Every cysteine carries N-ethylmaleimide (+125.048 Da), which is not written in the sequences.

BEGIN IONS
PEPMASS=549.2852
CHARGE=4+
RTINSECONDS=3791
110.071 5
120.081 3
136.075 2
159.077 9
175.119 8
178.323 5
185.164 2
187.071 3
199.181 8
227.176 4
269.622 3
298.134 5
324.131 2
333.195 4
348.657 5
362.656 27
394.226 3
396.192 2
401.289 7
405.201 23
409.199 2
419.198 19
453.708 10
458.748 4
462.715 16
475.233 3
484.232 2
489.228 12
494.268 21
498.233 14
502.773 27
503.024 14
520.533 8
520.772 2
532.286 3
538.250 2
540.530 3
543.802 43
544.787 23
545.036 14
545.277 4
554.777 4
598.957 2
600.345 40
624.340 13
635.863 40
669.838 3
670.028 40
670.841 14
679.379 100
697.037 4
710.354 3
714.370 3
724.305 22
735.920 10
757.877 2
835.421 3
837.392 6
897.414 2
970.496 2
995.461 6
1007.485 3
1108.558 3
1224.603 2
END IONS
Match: DAHRDEISALVAERDDLLR - 99%
Formula: C91H152N30O33
Precursor mass error: -1.0 ppm
Matched intensity: 84%
Backbone bonds with an ion: 14 of 18
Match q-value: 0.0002
Annotation: 110.071 (imm(H)), 159.077 (a2), 175.119 (y1), 187.071 (b2), 199.181 (internal LL-CO), 227.176 (internal LL), 298.134 (b5^2), 324.131 (b3), 362.656 (b6^2), 394.226 (y6^2), 401.289 (y3), 409.199 (internal HRD), 419.198 (b7^2), 453.708 (b8-H2O^2), 458.748 (y7^2), 462.715 (b8^2), 489.228 (b9-H2O^2), 494.268 (y8^2), 498.233 (b9^2), 502.773 (y17^4), 503.024 (y17^4 isotope), 520.533 (y18^4), 543.802 (y9^2), 544.787 (prec-H2O^4), 545.036 (prec-NH3^4), 554.777 (b10^2), 600.345 (y10^2), 624.340 (y16^3), 635.863 (y11^2), 670.028 (y17^3), 679.379 (y12^2), 724.305 (b6), 735.920 (y13^2), 837.392 (b7), 970.496 (y8-NH3), 995.461 (b9)

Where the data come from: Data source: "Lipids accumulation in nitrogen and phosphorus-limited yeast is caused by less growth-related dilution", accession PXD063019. The study's record names Yarrowia lipolytica and Rhodotorula toruloides. Enzyme used for proteolysis: trypsin. Acquired with HCD fragmentation.